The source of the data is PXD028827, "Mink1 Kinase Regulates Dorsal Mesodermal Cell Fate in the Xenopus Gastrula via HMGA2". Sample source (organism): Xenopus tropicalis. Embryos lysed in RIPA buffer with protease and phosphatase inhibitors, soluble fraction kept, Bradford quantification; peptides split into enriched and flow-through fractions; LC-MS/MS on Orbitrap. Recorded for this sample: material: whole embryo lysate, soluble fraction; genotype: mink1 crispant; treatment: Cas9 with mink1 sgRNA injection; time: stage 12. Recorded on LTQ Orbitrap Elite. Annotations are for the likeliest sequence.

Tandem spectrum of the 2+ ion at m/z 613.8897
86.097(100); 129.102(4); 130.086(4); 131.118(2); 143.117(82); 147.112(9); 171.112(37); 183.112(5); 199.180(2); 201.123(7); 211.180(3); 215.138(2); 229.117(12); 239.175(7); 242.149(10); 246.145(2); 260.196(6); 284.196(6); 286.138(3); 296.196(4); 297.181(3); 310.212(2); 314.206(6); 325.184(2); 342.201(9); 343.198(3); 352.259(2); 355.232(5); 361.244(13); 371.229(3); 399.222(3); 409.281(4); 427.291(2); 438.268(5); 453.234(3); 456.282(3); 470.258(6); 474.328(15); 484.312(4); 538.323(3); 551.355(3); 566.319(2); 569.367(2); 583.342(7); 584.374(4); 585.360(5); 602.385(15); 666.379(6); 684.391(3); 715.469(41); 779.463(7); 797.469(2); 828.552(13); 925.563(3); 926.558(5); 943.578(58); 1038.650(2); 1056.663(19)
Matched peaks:
mz,ion
86.10,immonium L/I
129.10,y1-H2O
130.09,y1-NH3
143.12,a2
147.11,y1
171.11,b2
201.12,int. LN(+0.98)-CO
215.14,int. LT
229.12,int. LN(+0.98)
242.15,int. LQ
260.20,y2
284.20,b3
325.18,int. QLT-H2O
342.20,int. ILN(+0.98)
343.20,int. QLT
355.23,int. LLQ
361.24,y3
371.23,a4
399.22,b4
456.28,int. LQLT
470.26,int. N(+0.98)LLQ
474.33,y4
584.37,y5-H2O
602.39,y5
715.47,y6
828.55,y7
925.56,y8-H2O
926.56,y8-NH3
943.58,y8
1038.65,y9-H2O
1056.66,y9
Shortlist:
- GILN(+0.98)LLQLTLK	0.99
Theoretical neutral mass: 1225.7646 Da
Share of listed intensity explained: 83%
Backbone bonds with an ion: 9 of 10
Residues whose order the peaks leave open: G1-I2